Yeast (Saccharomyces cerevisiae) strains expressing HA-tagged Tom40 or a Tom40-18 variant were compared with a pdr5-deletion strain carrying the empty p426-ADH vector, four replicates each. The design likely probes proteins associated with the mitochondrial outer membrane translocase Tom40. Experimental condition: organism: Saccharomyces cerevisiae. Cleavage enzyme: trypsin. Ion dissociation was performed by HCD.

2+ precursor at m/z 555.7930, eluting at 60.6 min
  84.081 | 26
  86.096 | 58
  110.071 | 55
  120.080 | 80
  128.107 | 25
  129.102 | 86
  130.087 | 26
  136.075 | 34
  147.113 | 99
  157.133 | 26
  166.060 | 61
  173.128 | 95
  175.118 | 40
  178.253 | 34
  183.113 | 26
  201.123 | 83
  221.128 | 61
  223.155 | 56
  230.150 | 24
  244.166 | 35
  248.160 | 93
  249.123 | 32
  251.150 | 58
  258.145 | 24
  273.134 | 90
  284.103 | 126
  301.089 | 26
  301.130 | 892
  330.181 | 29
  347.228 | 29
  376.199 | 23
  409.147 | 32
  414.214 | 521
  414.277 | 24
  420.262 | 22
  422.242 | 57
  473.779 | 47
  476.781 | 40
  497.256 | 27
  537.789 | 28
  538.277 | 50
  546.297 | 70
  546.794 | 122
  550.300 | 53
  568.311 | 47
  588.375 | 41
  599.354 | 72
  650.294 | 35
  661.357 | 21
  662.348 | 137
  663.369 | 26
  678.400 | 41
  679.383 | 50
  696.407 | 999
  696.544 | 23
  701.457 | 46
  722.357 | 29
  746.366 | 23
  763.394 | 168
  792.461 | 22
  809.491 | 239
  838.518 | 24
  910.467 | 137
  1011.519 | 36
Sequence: VTFTGSTNVGK
Posterior probability: 99%
Modified residues: none
Formula: C48H79N13O17
Calculated monoisotopic mass: 1109.5717 Da
Error: -0.2 ppm
Share of listed intensity explained: 21%
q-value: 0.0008
Observed mass: 1109.571 Da
Order not fixed by the main ion series: G5-G10
Assigned peaks:
* 84.081 = Imm-K-NH3
* 120.080 = Imm-F
* 129.102 = y1-H2O
* 130.087 = y1-NH3
* 147.113 = y1
* 173.128 = a2
* 183.113 = b2-H2O
* 201.123 = b2
* 330.181 = b3-H2O
* 497.256 = y10-H2O 2+
* 546.794 = precursor-H2O 2+
* 662.348 = y7
* 746.366 = y8-NH3
* 763.394 = y8
* 910.467 = y9
* 1011.519 = y10